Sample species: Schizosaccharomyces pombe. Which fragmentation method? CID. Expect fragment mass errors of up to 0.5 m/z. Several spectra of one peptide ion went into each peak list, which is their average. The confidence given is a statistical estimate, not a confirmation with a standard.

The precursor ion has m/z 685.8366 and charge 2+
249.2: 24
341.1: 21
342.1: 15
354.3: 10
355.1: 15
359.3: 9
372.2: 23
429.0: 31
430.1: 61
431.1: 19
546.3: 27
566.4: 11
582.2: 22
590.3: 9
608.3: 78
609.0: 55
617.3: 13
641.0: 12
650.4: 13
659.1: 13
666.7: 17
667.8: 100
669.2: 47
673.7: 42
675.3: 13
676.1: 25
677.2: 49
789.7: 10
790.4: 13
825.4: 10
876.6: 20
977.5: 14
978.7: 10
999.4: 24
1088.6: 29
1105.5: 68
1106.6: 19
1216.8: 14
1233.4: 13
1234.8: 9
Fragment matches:
372.2 → y3 +PQK
546.3 → y5 +SS
617.3 → y6 +A
977.5 → y10
1105.5 → y11 +Q
582.2 → b5
825.4 → b8 +TAA
999.4 → b10 +SS
355.1 → y3-NH3
1088.6 → y11-NH3
608.3 → y12-H2O 2+
249.2 → b2-NH3
677.2 → prec-H2O 2+
1106.6 → y11 isotope
Likeliest peptide: HQQTSTAASSPQK (confidence 0.99)
PTMs: none
Elemental formula: C55H91N19O22
Calculated mass: 1369.6586 Da
Backbone bonds with an ion: 6 of 12
Source protein: rDNA transcriptional regulator pol5 (pol5, O60094)